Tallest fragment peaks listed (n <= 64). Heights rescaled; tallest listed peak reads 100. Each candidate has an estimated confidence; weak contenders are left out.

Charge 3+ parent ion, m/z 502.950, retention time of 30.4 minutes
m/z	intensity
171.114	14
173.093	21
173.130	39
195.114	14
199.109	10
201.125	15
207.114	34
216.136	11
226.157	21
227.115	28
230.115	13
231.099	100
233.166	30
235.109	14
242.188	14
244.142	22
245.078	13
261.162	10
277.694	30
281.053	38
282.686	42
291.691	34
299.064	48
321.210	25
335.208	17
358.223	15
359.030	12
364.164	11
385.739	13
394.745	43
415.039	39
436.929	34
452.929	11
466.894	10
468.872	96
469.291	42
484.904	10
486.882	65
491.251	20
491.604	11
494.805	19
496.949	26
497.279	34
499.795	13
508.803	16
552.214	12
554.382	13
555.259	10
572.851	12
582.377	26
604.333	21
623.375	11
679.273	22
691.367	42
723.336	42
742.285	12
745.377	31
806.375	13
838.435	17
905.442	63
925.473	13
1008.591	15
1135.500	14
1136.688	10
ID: SRPKLSFSLKTQD
Assignment confidence: very strong
Not ruled out: none
Elemental formula: C66H111N19O21
Share of listed intensity explained: 29%
Backbone bonds with an ion: 9 of 12
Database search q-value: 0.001
Protein match: Arginine and glutamate-rich protein 1 (ARGLU1, Q9NWB6)
Residues: 261-273
Organism: Homo sapiens
Precursor neutral mass: 1505.828 Da
Peaks accounted for:
491.251	y4
604.333	y5
691.367	y6
838.435	y7
925.473	y8
244.142	b2
469.291	b4
582.377	b5
291.691	b5^2+
335.208	b6^2+
508.803	b9^2+
572.851	b10^2+
623.375	b11^2+
245.078	y2-NH3
227.115	b2-NH3
282.686	b5-H2O^2+
499.795	b9-H2O^2+
554.382	a5
496.949	precursor-H2O^3+
497.279	precursor-NH3^3+

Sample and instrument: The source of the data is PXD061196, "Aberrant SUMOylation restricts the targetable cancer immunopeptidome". Sample from Homo sapiens. Recorded for this sample: strain: Karpas-1106P; material: cells (cell line); health: primary mediastinal large B-cell lymphoma; extract: HLA class-I bound peptides (W6/32 immunopurification). No enzymatic digestion preceded the measurement of these peptides. Instrument and fragmentation method: Q Exactive, HCD.